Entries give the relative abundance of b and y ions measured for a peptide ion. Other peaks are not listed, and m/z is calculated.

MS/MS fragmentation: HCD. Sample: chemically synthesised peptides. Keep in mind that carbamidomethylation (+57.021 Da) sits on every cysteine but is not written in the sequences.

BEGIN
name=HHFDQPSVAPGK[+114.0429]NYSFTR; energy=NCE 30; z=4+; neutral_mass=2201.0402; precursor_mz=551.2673
m/z (Th) & Rel. Int. & assignment \\
592.296 & 1.000 & y9++ \\
665.279 & 0.300 & b5 \\
627.815 & 0.280 & y10++ \\
510.267 & 0.260 & y4 \\
537.220 & 0.150 & b4 \\
275.125 & 0.140 & b2 \\
787.373 & 0.140 & y6 \\
333.143 & 0.130 & b5++ \\
673.330 & 0.110 & y5 \\
1183.585 & 0.110 & y9 \\
423.235 & 0.100 & y3 \\
269.114 & 0.080 & b4++ \\
425.186 & 0.070 & b7++ \\
769.392 & 0.070 & y13++ \\
175.119 & 0.040 & y1 \\
276.167 & 0.040 & y2 \\
513.263 & 0.040 & y13+++ \\
1086.533 & 0.040 & y8 \\
381.670 & 0.030 & b6++ \\
422.194 & 0.030 & b3 \\
515.259 & 0.030 & y7++ \\
543.770 & 0.030 & y8++ \\
677.349 & 0.030 & y11++ \\
849.364 & 0.030 & b7 \\
720.865 & 0.020 & y12++ \\
948.432 & 0.020 & b8 \\
1019.469 & 0.020 & b9 \\
1029.511 & 0.020 & y7 \\
1254.623 & 0.020 & y10 \\
474.720 & 0.010 & b8++ \\
587.275 & 0.010 & b11++ \\
END

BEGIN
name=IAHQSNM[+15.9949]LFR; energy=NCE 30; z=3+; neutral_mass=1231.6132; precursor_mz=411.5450
m/z (Th) & Rel. Int. & assignment \\
322.187 & 1.000 & y2 \\
435.271 & 0.680 & y3 \\
175.119 & 0.350 & y1 \\
651.321 & 0.230 & b6 \\
582.307 & 0.110 & y4 \\
524.753 & 0.090 & y8++ \\
537.278 & 0.090 & b5 \\
911.440 & 0.090 & y7 \\
185.128 & 0.080 & b2 \\
450.246 & 0.080 & b4 \\
560.272 & 0.070 & y9++ \\
783.382 & 0.070 & y6 \\
326.164 & 0.060 & b6++ \\
399.682 & 0.050 & b7++ \\
798.356 & 0.050 & b7 \\
END

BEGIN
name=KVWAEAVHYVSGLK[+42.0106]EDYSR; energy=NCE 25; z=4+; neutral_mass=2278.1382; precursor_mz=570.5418
m/z (Th) & Rel. Int. & assignment \\
669.284 & 1.000 & y5 \\
720.885 & 0.580 & b13++ \\
540.241 & 0.510 & y4 \\
664.343 & 0.450 & b12++ \\
420.198 & 0.290 & y6++ \\
425.214 & 0.220 & y3 \\
805.938 & 0.160 & b14++ \\
592.317 & 0.140 & b10++ \\
839.389 & 0.140 & y6 \\
262.151 & 0.110 & y2 \\
537.628 & 0.110 & b14+++ \\
542.782 & 0.080 & b9++ \\
635.833 & 0.070 & b11++ \\
461.251 & 0.050 & b8++ \\
175.119 & 0.040 & y1 \\
784.435 & 0.040 & b7 \\
921.494 & 0.030 & b8 \\
335.146 & 0.020 & y5++ \\
476.740 & 0.020 & y7++ \\
870.459 & 0.020 & b15++ \\
228.171 & 0.010 & b2 \\
580.642 & 0.010 & b15+++ \\
614.330 & 0.010 & b5 \\
685.367 & 0.010 & b6 \\
927.973 & 0.010 & b16++ \\
933.455 & 0.010 & y16++ \\
1084.557 & 0.010 & b9 \\
1183.626 & 0.010 & b10 \\
END

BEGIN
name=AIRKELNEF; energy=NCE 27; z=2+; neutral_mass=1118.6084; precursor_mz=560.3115
m/z (Th) & Rel. Int. & assignment \\
477.772 & 1.000 & b8++ \\
711.451 & 0.240 & b6 \\
825.494 & 0.240 & b7 \\
166.086 & 0.170 & y1 \\
598.367 & 0.160 & b5 \\
413.251 & 0.100 & b7++ \\
341.230 & 0.090 & b3 \\
295.129 & 0.070 & y2 \\
954.537 & 0.070 & b8 \\
185.128 & 0.060 & b2 \\
409.172 & 0.060 & y3 \\
356.229 & 0.050 & b6++ \\
469.325 & 0.050 & b4 \\
779.393 & 0.040 & y6 \\
935.495 & 0.040 & y7 \\
468.251 & 0.020 & y7++ \\
522.256 & 0.020 & y4 \\
524.793 & 0.020 & y8++ \\
END

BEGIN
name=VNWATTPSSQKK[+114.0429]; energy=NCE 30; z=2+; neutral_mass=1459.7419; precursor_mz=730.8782
m/z (Th) & Rel. Int. & assignment \\
788.426 & 1.000 & y6 \\
990.521 & 0.510 & y8 \\
1061.559 & 0.300 & y9 \\
889.474 & 0.290 & y7 \\
400.198 & 0.250 & b3 \\
214.119 & 0.200 & b2 \\
624.323 & 0.110 & y10++ \\
1247.638 & 0.100 & y10 \\
471.235 & 0.090 & b4 \\
389.251 & 0.080 & y2 \\
261.156 & 0.070 & y1 \\
681.344 & 0.060 & y11++ \\
691.373 & 0.050 & y5 \\
572.283 & 0.040 & b5 \\
604.341 & 0.040 & y4 \\
394.717 & 0.030 & y6++ \\
673.330 & 0.030 & b6 \\
517.309 & 0.020 & y3 \\
1072.506 & 0.010 & b10 \\
END

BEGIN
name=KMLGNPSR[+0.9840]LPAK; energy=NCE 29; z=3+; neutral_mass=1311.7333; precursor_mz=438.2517
m/z (Th) & Rel. Int. & assignment \\
315.203 & 1.000 & y3 \\
428.287 & 0.600 & y4 \\
385.232 & 0.500 & y7++ \\
544.291 & 0.480 & b5 \\
585.372 & 0.260 & y5 \\
147.113 & 0.240 & y1 \\
672.404 & 0.210 & y6 \\
430.248 & 0.170 & b4 \\
769.457 & 0.130 & y7 \\
218.150 & 0.110 & y2 \\
373.227 & 0.100 & b3 \\
260.143 & 0.050 & b2 \\
728.376 & 0.050 & b7 \\
214.647 & 0.030 & y4++ \\
158.105 & 0.020 & y3++ \\
END

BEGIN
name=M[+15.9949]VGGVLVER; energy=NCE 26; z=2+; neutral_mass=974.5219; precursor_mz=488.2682
m/z (Th) & Rel. Int. & assignment \\
729.425 & 1.000 & y7 \\
247.111 & 0.240 & b2 \\
516.314 & 0.180 & y4 \\
672.404 & 0.130 & y6 \\
828.494 & 0.090 & y8 \\
403.230 & 0.070 & y3 \\
304.133 & 0.050 & b3 \\
615.382 & 0.040 & y5 \\
175.119 & 0.030 & y1 \\
304.162 & 0.030 & y2 \\
361.154 & 0.030 & b4 \\
460.222 & 0.030 & b5 \\
573.307 & 0.020 & b6 \\
END

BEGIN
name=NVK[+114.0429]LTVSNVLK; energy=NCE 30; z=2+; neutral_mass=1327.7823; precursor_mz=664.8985
m/z (Th) & Rel. Int. & assignment \\
873.540 & 1.000 & y8 \\
558.343 & 0.800 & y9++ \\
760.456 & 0.740 & y7 \\
1115.678 & 0.690 & y9 \\
456.257 & 0.510 & b3 \\
607.877 & 0.420 & y10++ \\
560.340 & 0.260 & y5 \\
214.119 & 0.210 & b2 \\
659.409 & 0.170 & y6 \\
260.197 & 0.150 & y2 \\
569.341 & 0.150 & b4 \\
147.113 & 0.110 & y1 \\
473.308 & 0.080 & y4 \\
1069.600 & 0.070 & b9 \\
769.457 & 0.060 & b6 \\
856.489 & 0.060 & b7 \\
1182.684 & 0.050 & b10 \\
359.265 & 0.040 & y3 \\
535.304 & 0.030 & b9++ \\
END

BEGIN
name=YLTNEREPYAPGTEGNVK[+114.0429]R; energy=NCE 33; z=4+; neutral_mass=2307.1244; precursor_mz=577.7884
m/z (Th) & Rel. Int. & assignment \\
536.281 & 1.000 & y9++ \\
687.390 & 0.830 & y5 \\
1071.554 & 0.380 & y9 \\
816.432 & 0.350 & y6 \\
417.257 & 0.340 & y2 \\
974.501 & 0.340 & y8 \\
277.155 & 0.270 & b2 \\
630.368 & 0.230 & y4 \\
1237.585 & 0.220 & b10 \\
516.325 & 0.200 & y3 \\
175.119 & 0.160 & y1 \\
917.480 & 0.160 & y7 \\
571.799 & 0.090 & y10++ \\
906.432 & 0.080 & b7 \\
619.296 & 0.060 & b10++ \\
1166.548 & 0.060 & b9 \\
315.688 & 0.050 & y4++ \\
344.198 & 0.050 & y5++ \\
502.246 & 0.050 & b8++ \\
583.777 & 0.050 & b9++ \\
1003.484 & 0.050 & b8 \\
258.666 & 0.040 & y3++ \\
459.244 & 0.040 & y7++ \\
378.202 & 0.030 & b3 \\
453.719 & 0.030 & b7++ \\
487.754 & 0.030 & y8++ \\
563.289 & 0.030 & y14+++ \\
696.333 & 0.030 & b12++ \\
1142.591 & 0.030 & y10 \\
357.856 & 0.020 & y9+++ \\
408.720 & 0.020 & y6++ \\
777.389 & 0.020 & b6 \\
908.950 & 0.020 & y15++ \\
1016.496 & 0.020 & y17++ \\
END

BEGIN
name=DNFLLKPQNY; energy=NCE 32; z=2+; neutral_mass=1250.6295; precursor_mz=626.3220
m/z (Th) & Rel. Int. & assignment \\
230.077 & 1.000 & b2 \\
521.235 & 0.820 & y4 \\
377.146 & 0.580 & b3 \\
649.330 & 0.370 & y5 \\
762.414 & 0.350 & y6 \\
875.499 & 0.200 & y7 \\
490.230 & 0.170 & b4 \\
182.081 & 0.130 & y1 \\
1022.567 & 0.090 & y8 \\
296.124 & 0.070 & y2 \\
603.314 & 0.050 & b5 \\
424.183 & 0.030 & y3 \\
956.520 & 0.030 & b8 \\
END